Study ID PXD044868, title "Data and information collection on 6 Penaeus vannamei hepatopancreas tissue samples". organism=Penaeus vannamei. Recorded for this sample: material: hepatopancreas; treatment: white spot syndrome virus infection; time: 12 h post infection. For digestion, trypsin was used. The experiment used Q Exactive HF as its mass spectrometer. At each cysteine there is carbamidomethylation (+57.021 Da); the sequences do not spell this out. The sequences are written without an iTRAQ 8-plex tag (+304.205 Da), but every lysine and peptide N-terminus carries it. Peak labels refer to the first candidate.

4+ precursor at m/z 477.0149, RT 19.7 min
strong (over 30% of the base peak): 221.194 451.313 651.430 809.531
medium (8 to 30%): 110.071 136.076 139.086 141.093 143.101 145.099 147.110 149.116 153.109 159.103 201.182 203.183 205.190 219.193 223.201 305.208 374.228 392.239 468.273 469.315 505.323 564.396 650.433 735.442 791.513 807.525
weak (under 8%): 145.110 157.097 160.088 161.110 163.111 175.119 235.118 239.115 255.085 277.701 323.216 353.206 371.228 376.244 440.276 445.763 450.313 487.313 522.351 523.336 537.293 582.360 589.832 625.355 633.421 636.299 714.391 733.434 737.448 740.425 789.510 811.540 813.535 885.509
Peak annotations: 451.31 = y1; 522.35 = y2; 885.51 = y5; 589.83 = y8^2; 625.36 = y9^2; 468.27 = b1; 505.32 = y2-NH3; 537.29 = b2-H2O; 440.28 = a1; 110.07 = immonium H; 136.08 = immonium Y
Best match: YSTAGVHPHEAK [fair, 70%] / something unlisted [speculative, 30%]
Precursor neutral mass: 1904.030 Da